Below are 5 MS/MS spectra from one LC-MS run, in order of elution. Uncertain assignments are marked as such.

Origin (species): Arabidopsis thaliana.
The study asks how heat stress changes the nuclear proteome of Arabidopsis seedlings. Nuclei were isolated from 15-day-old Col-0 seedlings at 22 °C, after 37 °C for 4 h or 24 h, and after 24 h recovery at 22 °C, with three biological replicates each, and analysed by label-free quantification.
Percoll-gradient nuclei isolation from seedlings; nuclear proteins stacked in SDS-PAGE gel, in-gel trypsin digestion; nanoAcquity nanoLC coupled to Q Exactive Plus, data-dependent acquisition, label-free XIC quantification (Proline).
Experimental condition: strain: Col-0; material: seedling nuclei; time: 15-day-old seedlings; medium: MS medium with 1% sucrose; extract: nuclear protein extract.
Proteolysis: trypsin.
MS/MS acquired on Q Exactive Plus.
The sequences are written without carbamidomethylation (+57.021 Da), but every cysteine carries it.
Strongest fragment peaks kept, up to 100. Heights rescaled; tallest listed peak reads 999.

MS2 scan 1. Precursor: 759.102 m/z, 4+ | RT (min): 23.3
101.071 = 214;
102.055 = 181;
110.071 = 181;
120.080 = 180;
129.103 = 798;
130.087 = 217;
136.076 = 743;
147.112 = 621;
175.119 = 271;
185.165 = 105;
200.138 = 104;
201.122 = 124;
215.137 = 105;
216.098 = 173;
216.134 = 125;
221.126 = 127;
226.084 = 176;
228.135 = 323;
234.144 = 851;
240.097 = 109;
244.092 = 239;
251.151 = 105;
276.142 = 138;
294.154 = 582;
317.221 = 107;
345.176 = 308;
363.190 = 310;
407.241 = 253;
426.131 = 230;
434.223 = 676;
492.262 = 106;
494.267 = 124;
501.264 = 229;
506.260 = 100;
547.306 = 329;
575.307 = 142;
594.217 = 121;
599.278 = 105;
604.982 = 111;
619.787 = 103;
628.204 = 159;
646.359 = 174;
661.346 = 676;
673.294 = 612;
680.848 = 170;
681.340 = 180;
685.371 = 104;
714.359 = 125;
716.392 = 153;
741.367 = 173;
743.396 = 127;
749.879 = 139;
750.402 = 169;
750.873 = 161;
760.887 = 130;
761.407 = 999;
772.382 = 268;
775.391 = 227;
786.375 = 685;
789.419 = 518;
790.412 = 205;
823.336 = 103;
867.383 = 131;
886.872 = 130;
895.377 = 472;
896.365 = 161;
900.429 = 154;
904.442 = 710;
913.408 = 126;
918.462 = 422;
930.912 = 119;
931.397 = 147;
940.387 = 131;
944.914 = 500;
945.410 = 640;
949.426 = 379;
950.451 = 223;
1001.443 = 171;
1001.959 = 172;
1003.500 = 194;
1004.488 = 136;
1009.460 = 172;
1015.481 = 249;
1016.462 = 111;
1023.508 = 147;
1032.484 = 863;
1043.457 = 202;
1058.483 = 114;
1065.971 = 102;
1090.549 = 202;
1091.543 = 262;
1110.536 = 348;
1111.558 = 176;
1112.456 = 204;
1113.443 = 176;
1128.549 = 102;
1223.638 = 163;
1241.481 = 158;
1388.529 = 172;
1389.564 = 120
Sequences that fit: {"TREGNDLYM[Dioxidation]EM[Oxidation]KESGVINEQNLAESK": "possible, 45%", "TREGNDLYM[Dioxidation]EM[Oxidation]KESGVINEQNIAESK": "possible, 45%"}
Measured neutral mass: 3032.379 Da
Annotation, taking the likeliest candidate: y1 (147.112); y2 (234.144); y3 (363.190); y4 (434.223); y5 (547.306); y6 (661.346); y7 (789.419); y8 (918.462); y9 (1032.484); b6 (673.294); b7 (786.375); b8 (949.426); b9 (1112.456); b11 (1388.529); b13^2 (823.336); b15^2 (895.377); b16^2 (944.914); b17^2 (1001.443); b18^2 (1058.483); b22^3 (867.383); y1-H2O (129.103); y1-NH3 (130.087); y2-H2O (216.134); y3-H2O (345.176); y7-NH3 (772.382); y8-H2O (900.429); y9-NH3 (1015.481); y10-NH3 (1128.549); y14-NH3^2 (750.873); b15-NH3^2 (886.872); internal IN-CO (200.138); internal NE-CO (216.098); internal IN (228.135); internal NE (244.092); imm Q (101.071); imm E (102.055); imm Y (136.076); b16^2 M+1 (945.410)

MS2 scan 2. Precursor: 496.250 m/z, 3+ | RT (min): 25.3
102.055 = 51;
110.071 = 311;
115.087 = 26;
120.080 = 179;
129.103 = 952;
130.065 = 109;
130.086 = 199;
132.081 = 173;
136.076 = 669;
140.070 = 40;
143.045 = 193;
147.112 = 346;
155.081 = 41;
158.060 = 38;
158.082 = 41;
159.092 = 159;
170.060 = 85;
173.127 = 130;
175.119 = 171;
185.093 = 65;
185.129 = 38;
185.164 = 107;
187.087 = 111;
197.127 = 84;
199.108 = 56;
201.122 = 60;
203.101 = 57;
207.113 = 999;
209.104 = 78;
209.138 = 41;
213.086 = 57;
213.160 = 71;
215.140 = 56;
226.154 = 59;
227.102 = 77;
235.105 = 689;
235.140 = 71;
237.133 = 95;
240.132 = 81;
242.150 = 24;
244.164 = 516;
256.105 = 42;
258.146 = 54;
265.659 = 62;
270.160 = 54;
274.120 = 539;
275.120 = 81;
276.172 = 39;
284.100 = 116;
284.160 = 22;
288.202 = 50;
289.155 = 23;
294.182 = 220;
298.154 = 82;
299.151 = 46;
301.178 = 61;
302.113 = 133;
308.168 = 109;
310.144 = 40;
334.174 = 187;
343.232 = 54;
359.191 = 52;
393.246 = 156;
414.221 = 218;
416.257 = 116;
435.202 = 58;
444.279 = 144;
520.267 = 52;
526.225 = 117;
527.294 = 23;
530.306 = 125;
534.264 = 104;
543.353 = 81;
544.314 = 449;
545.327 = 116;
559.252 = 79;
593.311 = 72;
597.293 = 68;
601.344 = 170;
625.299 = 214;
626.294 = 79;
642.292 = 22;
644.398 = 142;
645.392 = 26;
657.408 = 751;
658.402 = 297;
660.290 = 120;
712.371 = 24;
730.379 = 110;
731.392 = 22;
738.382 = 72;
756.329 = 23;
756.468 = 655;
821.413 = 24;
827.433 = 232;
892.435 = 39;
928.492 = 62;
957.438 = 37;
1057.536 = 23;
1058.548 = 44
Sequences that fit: {"DWKETPEAHVFK": "confident, 99%"}
Measured neutral mass: 1485.728 Da
Peptide ends: one end was not made by the enzyme
Annotation: y1 (147.112); y2 (294.182); y3 (393.246); y3^2 (197.127); y4 (530.306); y4^2 (265.659); y5 (601.344); y5^2 (301.178); y6 (730.379); y7 (827.433); y7^2 (414.221); y8 (928.492); y9 (1057.536); y10^2 (593.311); b2 (302.113); b4 (559.252); b5 (660.290); b8 (957.438); b10^2 (597.293); y1-H2O (129.103); y1-NH3 (130.086); y2-H2O (276.172); y6-H2O (712.371); y9-H2O^2 (520.267); b2-H2O (284.100); b5-H2O (642.292); a2 (274.120); internal AHV (308.168); internal KET (359.191); internal PEAHV (534.264); imm E (102.055); imm H (110.071); imm F (120.080); imm W (159.092)

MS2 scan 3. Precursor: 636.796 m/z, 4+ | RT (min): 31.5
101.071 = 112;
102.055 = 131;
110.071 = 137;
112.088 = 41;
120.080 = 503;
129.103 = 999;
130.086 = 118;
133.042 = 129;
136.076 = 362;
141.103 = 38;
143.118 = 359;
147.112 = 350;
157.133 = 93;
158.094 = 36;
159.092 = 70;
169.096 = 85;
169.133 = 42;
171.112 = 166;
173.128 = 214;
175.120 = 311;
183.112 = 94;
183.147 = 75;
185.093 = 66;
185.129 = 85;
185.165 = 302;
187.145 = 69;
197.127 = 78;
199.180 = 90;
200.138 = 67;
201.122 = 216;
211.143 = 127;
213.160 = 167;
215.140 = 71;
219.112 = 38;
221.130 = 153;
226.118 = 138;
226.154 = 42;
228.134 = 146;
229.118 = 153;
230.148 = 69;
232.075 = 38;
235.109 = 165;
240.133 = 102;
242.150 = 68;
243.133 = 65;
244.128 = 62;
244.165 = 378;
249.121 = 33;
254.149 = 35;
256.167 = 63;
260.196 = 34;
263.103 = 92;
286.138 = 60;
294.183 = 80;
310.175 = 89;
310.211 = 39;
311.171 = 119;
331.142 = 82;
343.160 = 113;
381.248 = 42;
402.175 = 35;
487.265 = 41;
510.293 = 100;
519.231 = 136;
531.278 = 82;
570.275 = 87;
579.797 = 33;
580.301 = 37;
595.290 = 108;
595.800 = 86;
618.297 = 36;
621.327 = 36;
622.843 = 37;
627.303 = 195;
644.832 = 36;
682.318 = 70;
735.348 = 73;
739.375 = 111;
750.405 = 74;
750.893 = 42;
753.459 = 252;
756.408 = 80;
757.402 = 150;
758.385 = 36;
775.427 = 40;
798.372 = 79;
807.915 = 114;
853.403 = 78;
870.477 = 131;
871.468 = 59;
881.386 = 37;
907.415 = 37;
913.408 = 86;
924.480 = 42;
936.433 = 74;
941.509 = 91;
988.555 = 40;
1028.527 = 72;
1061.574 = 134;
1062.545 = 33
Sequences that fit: {"GGLDFTKDDENVNSQPFMRW[Dioxidation]R": "unlikely, 20%", "GGLDFTKDDENVNSQPFM[Dioxidation]RWR": "unlikely, 20%"}
Measured neutral mass: 2543.155 Da
Annotation, taking the likeliest candidate: y1 (175.120); y8^2 (570.275); y9^2 (627.303); y12^2 (798.372); y14^2 (913.408); b3 (228.134); b4 (343.160); y1-NH3 (158.094); y3-H2O (531.278); y6-NH3 (907.415); y9-H2O^2 (618.297); a3 (200.138); imm Q (101.071); imm E (102.055); imm R-NH3 (112.088); imm F (120.080); imm W (159.092)

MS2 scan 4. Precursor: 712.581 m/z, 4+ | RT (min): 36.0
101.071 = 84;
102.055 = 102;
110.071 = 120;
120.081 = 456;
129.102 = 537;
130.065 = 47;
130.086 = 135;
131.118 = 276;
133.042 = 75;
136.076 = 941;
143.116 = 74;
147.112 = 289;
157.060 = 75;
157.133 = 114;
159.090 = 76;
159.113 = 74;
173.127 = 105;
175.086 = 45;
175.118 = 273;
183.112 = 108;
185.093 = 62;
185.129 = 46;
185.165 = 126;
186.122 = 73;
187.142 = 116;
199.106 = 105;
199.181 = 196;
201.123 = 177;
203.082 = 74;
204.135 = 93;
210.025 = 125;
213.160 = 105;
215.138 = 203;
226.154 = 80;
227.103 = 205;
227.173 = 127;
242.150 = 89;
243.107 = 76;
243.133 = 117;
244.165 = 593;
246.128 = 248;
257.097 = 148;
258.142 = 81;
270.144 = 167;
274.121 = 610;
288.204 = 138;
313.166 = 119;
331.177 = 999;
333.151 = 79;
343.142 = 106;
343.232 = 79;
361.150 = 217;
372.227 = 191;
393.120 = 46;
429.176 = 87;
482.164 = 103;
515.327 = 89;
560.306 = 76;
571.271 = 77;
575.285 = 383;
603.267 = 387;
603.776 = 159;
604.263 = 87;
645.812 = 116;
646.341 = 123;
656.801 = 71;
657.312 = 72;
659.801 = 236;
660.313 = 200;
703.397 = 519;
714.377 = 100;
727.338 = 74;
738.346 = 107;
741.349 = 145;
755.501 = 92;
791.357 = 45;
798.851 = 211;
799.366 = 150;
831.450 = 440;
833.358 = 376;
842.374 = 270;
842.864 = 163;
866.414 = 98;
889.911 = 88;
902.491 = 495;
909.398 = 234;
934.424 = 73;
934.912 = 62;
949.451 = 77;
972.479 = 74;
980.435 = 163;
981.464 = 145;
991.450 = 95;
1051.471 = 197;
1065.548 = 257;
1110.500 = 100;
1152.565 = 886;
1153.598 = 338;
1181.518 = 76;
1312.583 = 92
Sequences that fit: {"VGGTNHSHATQDLYDSIAAGNYPEW[Oxidation]K": "possible, 40%"}
Measured neutral mass: 2846.295 Da
Annotation: y1 (147.112); y4 (575.285); y5 (738.346); y7 (909.398); y8 (980.435); y9 (1051.471); b12^2 (603.267); b13^2 (659.801); b14^2 (741.349); b15^2 (798.851); b16^2 (842.374); b18^2 (934.424); y1-NH3 (130.086); y2-H2O (331.177); y16-NH3^2 (934.912); b16-H2O^2 (833.358); b17-H2O^2 (889.911); a2 (129.102); a3 (186.122); internal AGN (243.107); internal PEW[Oxidation] (429.176); imm Q (101.071); imm E (102.055); imm H (110.071); imm Y (136.076); imm W (159.090)

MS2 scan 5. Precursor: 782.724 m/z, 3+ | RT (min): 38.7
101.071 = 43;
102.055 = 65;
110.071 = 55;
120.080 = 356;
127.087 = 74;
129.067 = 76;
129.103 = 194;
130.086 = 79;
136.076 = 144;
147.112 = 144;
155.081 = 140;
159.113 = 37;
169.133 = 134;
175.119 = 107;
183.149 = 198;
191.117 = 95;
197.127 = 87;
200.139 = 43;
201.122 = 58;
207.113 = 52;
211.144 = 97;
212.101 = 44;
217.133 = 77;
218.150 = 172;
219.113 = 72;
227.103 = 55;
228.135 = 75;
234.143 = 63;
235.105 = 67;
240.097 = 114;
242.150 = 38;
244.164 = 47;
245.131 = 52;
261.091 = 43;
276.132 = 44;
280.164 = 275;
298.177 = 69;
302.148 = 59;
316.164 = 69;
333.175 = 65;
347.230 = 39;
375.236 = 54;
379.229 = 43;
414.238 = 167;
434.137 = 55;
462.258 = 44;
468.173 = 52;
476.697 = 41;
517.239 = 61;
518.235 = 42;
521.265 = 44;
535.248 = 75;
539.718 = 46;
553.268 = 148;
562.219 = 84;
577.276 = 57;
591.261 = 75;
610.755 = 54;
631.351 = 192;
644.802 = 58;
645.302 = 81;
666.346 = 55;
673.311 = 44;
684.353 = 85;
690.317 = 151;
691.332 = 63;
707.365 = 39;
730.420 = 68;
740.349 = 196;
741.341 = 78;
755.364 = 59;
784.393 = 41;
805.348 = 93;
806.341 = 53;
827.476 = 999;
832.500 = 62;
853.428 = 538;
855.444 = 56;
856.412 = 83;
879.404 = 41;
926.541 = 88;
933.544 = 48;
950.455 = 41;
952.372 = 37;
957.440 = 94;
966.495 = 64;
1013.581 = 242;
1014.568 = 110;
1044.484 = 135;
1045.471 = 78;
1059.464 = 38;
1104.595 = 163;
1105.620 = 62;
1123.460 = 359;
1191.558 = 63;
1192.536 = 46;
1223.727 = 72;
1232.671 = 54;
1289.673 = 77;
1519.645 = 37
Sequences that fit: {"RGM[Dioxidation]DVVDM[Oxidation]GNPLSVPVGGATLGR": "probable, 85%"}
Source protein: ATP synthase subunit beta, chloroplastic (atpB, P19366)
Protein's organism: Arabidopsis thaliana
Measured neutral mass: 2345.150 Da
Annotation: y1 (175.119); y7 (631.351); y8 (730.420); y9 (827.476); y9^2 (414.238); y10 (926.541); y11 (1013.581); y13 (1223.727); b5 (591.261); b6 (690.317); b7 (805.348); b8 (952.372); b8^2 (476.697); b10 (1123.460); b10^2 (562.219); b11^2 (610.755); b6-NH3 (673.311); internal PLS-H2O (280.164); internal PLS (298.177); internal DM[Oxidation]GN (434.137)